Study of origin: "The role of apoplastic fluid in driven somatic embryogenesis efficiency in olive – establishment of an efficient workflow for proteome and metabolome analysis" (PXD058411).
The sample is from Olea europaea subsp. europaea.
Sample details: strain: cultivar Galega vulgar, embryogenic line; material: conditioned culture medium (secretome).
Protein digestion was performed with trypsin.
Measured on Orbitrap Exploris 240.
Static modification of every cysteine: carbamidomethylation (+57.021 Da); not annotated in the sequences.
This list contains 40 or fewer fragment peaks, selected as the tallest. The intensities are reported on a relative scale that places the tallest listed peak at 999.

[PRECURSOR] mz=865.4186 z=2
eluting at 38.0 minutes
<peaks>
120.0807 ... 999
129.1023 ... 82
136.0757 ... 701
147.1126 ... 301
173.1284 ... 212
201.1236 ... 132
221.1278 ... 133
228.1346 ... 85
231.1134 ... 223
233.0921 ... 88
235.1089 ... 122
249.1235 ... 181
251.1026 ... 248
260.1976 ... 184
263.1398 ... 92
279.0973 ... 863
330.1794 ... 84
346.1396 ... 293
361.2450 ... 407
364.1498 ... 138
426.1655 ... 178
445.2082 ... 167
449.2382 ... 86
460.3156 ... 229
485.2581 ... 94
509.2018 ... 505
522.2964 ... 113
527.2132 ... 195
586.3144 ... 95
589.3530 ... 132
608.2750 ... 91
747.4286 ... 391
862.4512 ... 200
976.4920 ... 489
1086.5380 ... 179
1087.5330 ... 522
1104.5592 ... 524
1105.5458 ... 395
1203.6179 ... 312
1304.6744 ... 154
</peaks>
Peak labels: {"147.1126": "y1 +K", "260.1976": "y2 +L", "361.2450": "y3 +T", "460.3156": "y4 +V", "589.3530": "y5 +E", "747.4286": "y7 +GT", "862.4512": "y8 +D", "976.4920": "y9 +N", "1104.5592": "y10 +Q", "1203.6179": "y11 +V", "1304.6744": "y12 +T", "279.0973": "b2 +YD", "426.1655": "b3 +F", "527.2132": "b4 +T", "129.1023": "y1-H2O", "1086.5380": "y10-H2O", "1087.5330": "y10-NH3", "509.2018": "b4-H2O", "608.2750": "b5-H2O", "251.1026": "a2", "173.1284": "int. TV-CO", "201.1236": "int. TV", "221.1278": "int. FT-CO", "228.1346": "int. VQ", "231.1134": "int. FT-H2O", "249.1235": "int. FT", "346.1396": "int. DFT-H2O", "364.1498": "int. DFT", "120.0807": "imm. F", "136.0757": "imm. Y"}
Shortlist:
1. YDFTVQNDGTEVTLK: 99%
Modified residues: none
Molecular formula: C76H116N18O28
Monoisotopic mass: 1728.8206 Da
Mass error: +1.2 ppm
Share of listed intensity explained: 87%
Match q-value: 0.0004
Measured neutral mass: 1728.823 Da
Order taken from the database: Y1-D2, G9-T10